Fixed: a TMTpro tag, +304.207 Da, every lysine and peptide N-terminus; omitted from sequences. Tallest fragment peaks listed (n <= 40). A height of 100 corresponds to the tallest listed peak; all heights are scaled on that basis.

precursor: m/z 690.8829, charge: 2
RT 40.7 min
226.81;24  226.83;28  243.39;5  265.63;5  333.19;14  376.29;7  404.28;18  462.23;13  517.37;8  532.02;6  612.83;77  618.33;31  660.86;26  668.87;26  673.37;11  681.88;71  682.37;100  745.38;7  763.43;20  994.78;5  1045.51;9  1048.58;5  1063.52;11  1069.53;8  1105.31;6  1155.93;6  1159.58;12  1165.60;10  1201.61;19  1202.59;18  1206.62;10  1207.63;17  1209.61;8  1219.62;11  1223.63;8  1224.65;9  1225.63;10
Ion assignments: 333.19 y3, 376.29 a1, 404.28 b1, 462.23 y4, 517.37 b2, 618.33 y5, 681.88 parent-H2O^2, 682.37 parent-NH3^2, 763.43 b4, 1048.58 b6
Best hit: VIMDRETGR (99%)
PTMs: only the fixed ones | Chemical formula: C51[13C]7H102N16[15N]2O18S | Intensity explained: 42% | Cleavages seen: 5 of 8 | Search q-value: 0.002 | Organism: Bdellovibrio bacteriovorus | Precursor neutral mass: 1379.751 Da | Residues whose order the peaks leave open: M3-D4, T7-R9

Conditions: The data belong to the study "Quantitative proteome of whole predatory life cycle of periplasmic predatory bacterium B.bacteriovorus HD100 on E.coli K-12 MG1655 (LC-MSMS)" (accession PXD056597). The sample originates from Bdellovibrio bacteriovorus HD100. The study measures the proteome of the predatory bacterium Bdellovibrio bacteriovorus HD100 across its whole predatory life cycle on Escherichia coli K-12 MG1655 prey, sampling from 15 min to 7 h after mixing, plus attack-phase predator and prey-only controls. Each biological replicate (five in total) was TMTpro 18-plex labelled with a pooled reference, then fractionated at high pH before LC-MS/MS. The sample was digested using trypsin. Acquisition instrument: Orbitrap Fusion Lumos.